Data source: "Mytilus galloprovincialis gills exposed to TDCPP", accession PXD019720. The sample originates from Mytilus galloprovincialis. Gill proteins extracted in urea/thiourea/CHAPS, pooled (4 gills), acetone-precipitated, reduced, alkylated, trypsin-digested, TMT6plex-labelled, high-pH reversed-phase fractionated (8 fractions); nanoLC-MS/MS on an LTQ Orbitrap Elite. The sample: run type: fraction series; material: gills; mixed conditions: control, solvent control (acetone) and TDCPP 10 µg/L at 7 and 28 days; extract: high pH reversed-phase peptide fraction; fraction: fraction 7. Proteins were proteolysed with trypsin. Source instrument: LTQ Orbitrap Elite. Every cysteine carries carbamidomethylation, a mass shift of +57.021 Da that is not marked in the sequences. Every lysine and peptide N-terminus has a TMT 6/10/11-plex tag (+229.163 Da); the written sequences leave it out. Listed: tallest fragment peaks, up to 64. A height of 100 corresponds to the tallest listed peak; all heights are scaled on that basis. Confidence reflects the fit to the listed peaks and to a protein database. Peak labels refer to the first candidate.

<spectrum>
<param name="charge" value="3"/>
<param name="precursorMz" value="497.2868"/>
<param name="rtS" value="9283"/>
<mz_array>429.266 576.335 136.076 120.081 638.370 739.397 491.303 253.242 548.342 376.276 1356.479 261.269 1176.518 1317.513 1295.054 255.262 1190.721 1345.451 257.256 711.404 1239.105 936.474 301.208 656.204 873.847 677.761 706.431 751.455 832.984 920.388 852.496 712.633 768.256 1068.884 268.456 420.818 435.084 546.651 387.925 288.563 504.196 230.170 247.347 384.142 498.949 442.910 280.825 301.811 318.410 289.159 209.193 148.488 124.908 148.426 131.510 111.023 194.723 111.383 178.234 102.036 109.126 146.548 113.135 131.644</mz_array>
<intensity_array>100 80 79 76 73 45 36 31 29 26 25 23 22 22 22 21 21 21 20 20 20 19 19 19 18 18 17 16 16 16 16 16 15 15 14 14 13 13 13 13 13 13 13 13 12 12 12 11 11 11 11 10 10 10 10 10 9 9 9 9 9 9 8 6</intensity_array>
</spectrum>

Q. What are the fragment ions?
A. 120.081: immonium F, 136.076: immonium Y, 230.170: cleaved tag, 301.208: b1, 376.276: y1, 429.266: b2, 491.303: y2, 548.342: a3, 576.335: b3, 638.370: y3, 711.404: a4, 739.397: b4, 751.455: y4

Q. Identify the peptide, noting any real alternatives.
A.
1. AQFYIFDK | 0.99